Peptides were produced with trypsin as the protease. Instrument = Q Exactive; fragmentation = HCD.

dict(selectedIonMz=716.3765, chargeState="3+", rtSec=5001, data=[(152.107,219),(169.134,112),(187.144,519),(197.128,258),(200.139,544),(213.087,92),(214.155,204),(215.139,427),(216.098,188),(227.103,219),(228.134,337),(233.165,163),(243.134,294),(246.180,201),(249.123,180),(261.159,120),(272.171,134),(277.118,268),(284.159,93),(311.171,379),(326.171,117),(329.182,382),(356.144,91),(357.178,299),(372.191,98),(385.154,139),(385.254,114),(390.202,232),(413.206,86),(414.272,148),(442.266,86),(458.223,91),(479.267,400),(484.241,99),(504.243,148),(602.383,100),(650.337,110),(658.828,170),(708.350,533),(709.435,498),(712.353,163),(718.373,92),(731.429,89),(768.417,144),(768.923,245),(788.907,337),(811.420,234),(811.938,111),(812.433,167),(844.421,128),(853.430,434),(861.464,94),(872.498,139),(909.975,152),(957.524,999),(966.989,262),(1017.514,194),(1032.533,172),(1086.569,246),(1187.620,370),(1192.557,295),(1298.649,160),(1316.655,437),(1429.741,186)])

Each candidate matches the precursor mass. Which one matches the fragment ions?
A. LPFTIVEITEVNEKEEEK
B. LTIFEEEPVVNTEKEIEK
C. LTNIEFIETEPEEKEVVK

The answer is C. Matched b and y ions: 1 for A, 3 for B and 19 for C.

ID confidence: 99%
Peak identities:
m/z 187.144: a2
m/z 197.128: b2-H2O
m/z 200.139: int. NI-CO
m/z 215.139: b2
m/z 216.098: int. TN
m/z 227.103: int. EP
m/z 228.134: int. NI
m/z 233.165: int. FI-CO
m/z 243.134: int. IE
m/z 246.180: y2
m/z 249.123: int. EF-CO
m/z 261.159: int. FI
m/z 277.118: int. EF
m/z 311.171: b3-H2O
m/z 329.182: b3
m/z 356.144: int. EPE
m/z 357.178: int. NIE
m/z 372.191: int. IEF-H2O
m/z 390.202: int. IEF
m/z 414.272: a4
m/z 442.266: b4
m/z 458.223: int. TNIE
m/z 479.267: y8++
m/z 484.241: int. PEEK
m/z 504.243: int. NIEF
m/z 602.383: y5
m/z 658.828: y11++
m/z 712.353: int. PEEKEV
m/z 718.373: b6
m/z 731.429: y6
m/z 788.907: y13++
m/z 844.421: y14-H2O++
m/z 853.430: y14++
m/z 909.975: y15++
m/z 957.524: y8
m/z 966.989: y16++
m/z 1017.514: y17++
m/z 1086.569: y9
m/z 1187.620: y10
m/z 1298.649: y11-H2O
m/z 1316.655: y11
m/z 1429.741: y12
Likely co-fragmented peptide: QIC[Carbamidomethyl]C[Carbamidomethyl]YPNILPR, charge 2, m/z 717.36; its peaks: y2 272.171, y3 385.254, y6 709.435, y7 872.498, y8 1032.533, y9 1192.557